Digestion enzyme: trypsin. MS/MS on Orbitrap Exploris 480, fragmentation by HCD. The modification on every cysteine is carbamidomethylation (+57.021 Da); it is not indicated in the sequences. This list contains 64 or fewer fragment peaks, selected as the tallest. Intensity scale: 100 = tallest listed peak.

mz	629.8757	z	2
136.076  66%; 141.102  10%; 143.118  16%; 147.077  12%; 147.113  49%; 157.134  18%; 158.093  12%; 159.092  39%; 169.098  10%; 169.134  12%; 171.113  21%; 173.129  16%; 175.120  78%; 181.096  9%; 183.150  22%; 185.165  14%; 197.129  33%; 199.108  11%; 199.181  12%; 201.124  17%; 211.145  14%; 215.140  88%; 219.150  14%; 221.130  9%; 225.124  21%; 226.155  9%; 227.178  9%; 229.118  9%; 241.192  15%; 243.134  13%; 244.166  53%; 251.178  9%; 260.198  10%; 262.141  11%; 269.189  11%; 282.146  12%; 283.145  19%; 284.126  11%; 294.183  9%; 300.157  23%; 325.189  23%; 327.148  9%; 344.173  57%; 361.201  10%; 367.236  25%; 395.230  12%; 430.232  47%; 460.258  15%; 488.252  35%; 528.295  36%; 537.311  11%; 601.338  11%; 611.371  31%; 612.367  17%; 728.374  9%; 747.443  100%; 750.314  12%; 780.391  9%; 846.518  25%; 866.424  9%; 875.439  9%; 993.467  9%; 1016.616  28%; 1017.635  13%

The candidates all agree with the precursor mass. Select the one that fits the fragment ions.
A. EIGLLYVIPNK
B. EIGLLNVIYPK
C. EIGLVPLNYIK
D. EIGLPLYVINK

C, sequence EIGLVPLNYIK. Compare the matched b and y ions: 5 for A, 6 for B, 8 for C and 5 for D.

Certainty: high
Peak assignments:
136.076	immonium Y
147.113	y1
215.140	a2
225.124	b2-H2O
243.134	b2
260.198	y2
282.146	b3-H2O
300.157	b3
325.189	int. PLN
367.236	int. GLVP
395.230	b4-H2O
488.252	int. PLNY
537.311	y4
601.338	int. PLNYI
747.443	y6
846.518	y7
1016.616	y9